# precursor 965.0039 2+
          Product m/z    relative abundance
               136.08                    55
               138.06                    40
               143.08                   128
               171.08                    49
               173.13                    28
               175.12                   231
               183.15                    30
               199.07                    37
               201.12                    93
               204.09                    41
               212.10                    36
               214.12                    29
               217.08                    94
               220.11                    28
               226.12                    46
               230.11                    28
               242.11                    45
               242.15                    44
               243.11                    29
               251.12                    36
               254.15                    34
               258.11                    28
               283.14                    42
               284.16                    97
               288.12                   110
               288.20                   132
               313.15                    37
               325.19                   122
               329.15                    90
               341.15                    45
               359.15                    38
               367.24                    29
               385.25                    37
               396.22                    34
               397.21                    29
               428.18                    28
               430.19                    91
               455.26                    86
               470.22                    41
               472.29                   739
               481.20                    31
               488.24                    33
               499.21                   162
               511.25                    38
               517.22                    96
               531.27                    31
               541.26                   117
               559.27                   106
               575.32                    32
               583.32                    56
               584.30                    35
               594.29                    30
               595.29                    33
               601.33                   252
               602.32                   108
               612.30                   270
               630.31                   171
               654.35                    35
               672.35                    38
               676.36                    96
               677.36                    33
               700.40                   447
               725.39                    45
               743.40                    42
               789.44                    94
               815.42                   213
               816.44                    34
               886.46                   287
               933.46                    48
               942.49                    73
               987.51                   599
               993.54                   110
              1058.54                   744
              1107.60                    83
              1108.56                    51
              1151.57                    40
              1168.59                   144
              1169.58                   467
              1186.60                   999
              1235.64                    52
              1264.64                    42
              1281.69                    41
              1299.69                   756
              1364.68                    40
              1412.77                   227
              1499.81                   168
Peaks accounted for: y1 +R (175.12), y4 +PLS (472.29), y5 +E (601.33), y6 +V (700.40), y7 +D (815.42), y8 +A (886.46), y9 +T (987.51), y10 +A (1058.54), y11 +Q (1186.60), y12 +I (1299.69), y13 +L (1412.77), y14 +S (1499.81), b2 +AA (143.08), b3 +A (214.12), b4 +D (329.15), b5 +T (430.19), b6 +S (517.22), b7 +L (630.31), b8 +I (743.40), b10 +QA (942.49), y4-NH3 (455.26), y5-H2O (583.32), y5-NH3 (584.30), y11-H2O (1168.59), y11-NH3 (1169.58), y12-H2O (1281.69), b6-H2O (499.21), b7-H2O (612.30), b8-H2O (725.39), int SL-CO (173.13), int DT-H2O (199.07), int SL (201.12), int DT (217.08), int IQ (242.15), int AAD (258.11), int ADT (288.12), int AADT (359.15)
Best hit: AAADTSLIQATADVEPLSR
P(correct): 99%
Molecular formula: C81H137N23O31; Theoretical neutral mass: 1927.9851 Da; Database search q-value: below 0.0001; From protein: Guanine nucleotide-binding protein subunit beta (DPMN_124226, A0A9D4GV91); Residues: 25-43; Taxon: Dreissena polymorpha; Residues whose order the peaks leave open: P16-S18

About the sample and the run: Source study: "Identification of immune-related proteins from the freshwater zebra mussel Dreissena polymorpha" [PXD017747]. The specimen is from Dreissena polymorpha. Proteolytic enzyme: trypsin. Spectra were acquired on Q Exactive HF.